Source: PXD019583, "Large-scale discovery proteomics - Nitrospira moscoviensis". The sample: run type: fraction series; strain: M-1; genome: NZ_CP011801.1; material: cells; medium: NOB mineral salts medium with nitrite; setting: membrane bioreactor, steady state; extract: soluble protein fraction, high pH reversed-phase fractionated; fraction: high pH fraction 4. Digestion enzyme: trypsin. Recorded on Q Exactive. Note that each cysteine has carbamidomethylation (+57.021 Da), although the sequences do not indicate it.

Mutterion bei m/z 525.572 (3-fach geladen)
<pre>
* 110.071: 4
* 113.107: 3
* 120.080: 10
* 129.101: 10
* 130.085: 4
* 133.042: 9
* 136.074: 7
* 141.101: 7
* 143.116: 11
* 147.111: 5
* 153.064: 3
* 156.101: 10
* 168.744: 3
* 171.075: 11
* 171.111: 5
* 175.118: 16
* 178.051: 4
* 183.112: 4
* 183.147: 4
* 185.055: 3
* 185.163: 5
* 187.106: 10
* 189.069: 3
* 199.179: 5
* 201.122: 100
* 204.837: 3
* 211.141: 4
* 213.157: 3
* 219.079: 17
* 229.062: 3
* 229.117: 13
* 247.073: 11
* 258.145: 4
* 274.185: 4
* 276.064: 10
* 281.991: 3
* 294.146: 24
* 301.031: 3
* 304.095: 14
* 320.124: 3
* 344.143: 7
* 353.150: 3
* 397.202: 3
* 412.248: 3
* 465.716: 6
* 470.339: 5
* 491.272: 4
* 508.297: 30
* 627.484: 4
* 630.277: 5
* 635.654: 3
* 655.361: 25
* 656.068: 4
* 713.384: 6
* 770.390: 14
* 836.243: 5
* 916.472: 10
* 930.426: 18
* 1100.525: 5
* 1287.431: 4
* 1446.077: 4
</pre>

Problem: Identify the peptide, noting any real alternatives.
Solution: DIDMGLCDFPHVR, confident

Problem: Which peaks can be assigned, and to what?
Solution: {"a2": 201.122, "y4": 508.297, "y5": 655.361, "y7": 930.426, "DM-CO internal": 219.079, "y1": 175.118, "DMG internal": 304.095, "y6": 770.390, "b2": 229.117, "DM internal": 247.073, "GL-CO internal": 143.116, "CD internal": 276.064, "F immonium": 120.080, "C(cam) immonium": 133.042, "b3": 344.143, "y7(2+)": 465.716, "y9": 1100.525, "GL internal": 171.111, "y4-NH3": 491.272, "H immonium": 110.071, "y2": 274.185, "MG internal": 189.069}

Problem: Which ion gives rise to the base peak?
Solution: m/z 201.122 is identified as a2, representing the first 2 residues (DI), charge 1+, minus CO.

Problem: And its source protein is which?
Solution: DUF2203 domain-containing protein (NITMOv2_0818, A0A0K2G8G6), residues 89 to 101.

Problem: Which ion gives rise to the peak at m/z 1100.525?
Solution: The m/z 1100.525 peak is y9, meaning the last 9 residues (GLCDFPHVR), charge 1+.

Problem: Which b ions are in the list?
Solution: b2 and b3.